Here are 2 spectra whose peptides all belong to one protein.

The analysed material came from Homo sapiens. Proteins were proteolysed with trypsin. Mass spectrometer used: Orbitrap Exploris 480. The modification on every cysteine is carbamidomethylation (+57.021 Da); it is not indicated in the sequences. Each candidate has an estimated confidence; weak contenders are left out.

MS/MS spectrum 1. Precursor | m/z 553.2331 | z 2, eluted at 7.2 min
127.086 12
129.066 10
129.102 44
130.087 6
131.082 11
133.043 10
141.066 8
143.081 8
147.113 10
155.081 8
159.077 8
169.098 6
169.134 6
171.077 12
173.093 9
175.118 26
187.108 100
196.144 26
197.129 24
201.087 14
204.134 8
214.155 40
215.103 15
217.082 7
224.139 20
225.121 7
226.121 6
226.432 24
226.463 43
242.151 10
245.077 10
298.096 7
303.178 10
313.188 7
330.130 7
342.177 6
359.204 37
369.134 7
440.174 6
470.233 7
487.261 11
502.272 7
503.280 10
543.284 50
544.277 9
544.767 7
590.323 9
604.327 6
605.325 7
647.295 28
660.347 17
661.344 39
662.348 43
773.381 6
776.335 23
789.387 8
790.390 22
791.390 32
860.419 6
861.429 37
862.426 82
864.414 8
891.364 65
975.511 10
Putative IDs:
- DVDECQPSR (prob. 99%)
Explained peaks:
175.118: y1
359.204: y3
487.261: y4
647.295: y5
776.335: y6
891.364: y7
215.103: b2
330.130: b3
342.177: y3-NH3
470.233: y4-NH3
187.108: a2
133.043: imm C(cam)

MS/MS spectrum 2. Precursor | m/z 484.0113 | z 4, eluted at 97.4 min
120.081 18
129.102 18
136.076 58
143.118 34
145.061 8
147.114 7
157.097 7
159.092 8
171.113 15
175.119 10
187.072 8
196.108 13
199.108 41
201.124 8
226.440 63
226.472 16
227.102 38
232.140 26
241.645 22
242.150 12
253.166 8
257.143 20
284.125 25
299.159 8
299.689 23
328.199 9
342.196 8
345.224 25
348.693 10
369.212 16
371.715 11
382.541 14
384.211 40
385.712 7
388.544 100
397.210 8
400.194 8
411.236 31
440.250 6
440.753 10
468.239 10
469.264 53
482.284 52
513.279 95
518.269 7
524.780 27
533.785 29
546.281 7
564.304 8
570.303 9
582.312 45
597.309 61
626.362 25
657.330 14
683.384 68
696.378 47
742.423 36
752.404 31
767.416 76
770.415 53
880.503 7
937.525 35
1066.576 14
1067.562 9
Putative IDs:
- IRQDLGSPEGIAVDHLGR (prob. 99%)
Explained peaks:
175.119: y1
232.140: y2
345.224: y3
482.284: y4
241.645: y4(2+)
597.309: y5
299.159: y5(2+)
696.378: y6
348.693: y6(2+)
767.416: y7
384.211: y7(2+)
880.503: y8
440.753: y8(2+)
937.525: y9
469.264: y9(2+)
533.785: y10(2+)
582.312: y11(2+)
388.544: y11(3+)
513.279: b4
257.143: b4(2+)
626.362: b5
683.384: b6
342.196: b6(2+)
770.415: b7
385.712: b7(2+)
328.199: y3-NH3
524.780: y10-H2O(2+)
253.166: b2-NH3
752.404: b7-H2O
518.269: b10-H2O(2+)
742.423: a7
143.118: internal LG-CO
145.061: internal GS
171.113: internal LG
187.072: internal EG
199.108: internal PE-CO
227.102: internal PE
242.150: internal GIA
284.125: internal PEG
397.210: internal PEGI
400.194: internal RQD

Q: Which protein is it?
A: Nidogen-1 (NID1, P14543).

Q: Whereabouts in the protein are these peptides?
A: DVDECQPSR (802-810), IRQDLGSPEGIAVDHLGR (1016-1033).

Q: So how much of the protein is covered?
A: Out of 1247 residues, 27; that is 2%.